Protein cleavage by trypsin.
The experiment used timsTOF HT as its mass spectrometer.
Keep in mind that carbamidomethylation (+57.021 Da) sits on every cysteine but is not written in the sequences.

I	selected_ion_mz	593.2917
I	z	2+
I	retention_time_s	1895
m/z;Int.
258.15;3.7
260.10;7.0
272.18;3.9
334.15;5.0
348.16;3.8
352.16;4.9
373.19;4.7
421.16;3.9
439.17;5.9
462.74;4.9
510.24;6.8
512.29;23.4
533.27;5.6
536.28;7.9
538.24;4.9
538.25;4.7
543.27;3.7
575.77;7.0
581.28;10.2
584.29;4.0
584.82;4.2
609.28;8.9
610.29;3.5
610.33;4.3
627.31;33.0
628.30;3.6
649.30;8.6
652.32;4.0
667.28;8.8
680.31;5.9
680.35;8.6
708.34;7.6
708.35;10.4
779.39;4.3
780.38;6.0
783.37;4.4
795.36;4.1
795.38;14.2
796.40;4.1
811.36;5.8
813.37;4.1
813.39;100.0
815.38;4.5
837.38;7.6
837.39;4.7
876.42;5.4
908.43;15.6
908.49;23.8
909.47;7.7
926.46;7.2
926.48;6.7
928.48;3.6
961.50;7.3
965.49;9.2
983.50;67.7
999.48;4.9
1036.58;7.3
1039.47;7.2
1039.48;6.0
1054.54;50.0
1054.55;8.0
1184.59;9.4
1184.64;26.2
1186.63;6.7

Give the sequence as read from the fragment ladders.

The uncharged mass of the precursor at m/z 593.2917 (2+) is 1184.569 Da.

Reading the y ions from the C-terminus, with water plus a proton (19.018) as the start:
y? 512.29: +493.27 = a stretch that the mass alone does not identify
y? 627.31: +115.02 = D
y? 813.39: +186.08 = W
y? 926.46: +113.07 = L/I
y? 983.50: +57.04 = G
y? 1054.54: +71.04 = A
Difference between MH+ and the last y ion: 131.04 = M

b series, read from the N-terminus, starting from a proton (1.007):
b? 260.10: +259.09 = a gap consistent with C(+57.02) + V, or M + Q
b? 373.19: +113.09 = L/I
b? 811.36: +438.17 = a stretch that the mass alone does not identify
b? 1039.47: +228.11 = a gap consistent with D + L/I, or E + V, or M + P
Last b ion to MH+ minus water: 128.10 = K

Across the two ladders, b 811.36 to the complement of y 512.29: 137.07 = H

What the steps support is MAGLWDH<gap 228.11>K; they leave the rest open. I and L are not distinguished.

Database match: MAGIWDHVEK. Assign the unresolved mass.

228.11 = VE (calculated 228.111)
Calculated mass 1184.565 Da; observed 1184.569 Da.

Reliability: 99%
Assignments: 260.10: b3, 352.16: int DHV, 373.19: b4, 512.29: y4, 538.24: int WDHV, 584.29: p-H2O++, 627.31: y5, 795.38: y6-H2O, 811.36: b7, 813.39: y6, 926.46: y7, 965.49: y8-H2O, 983.50: y8, 1039.47: b9, 1054.54: y9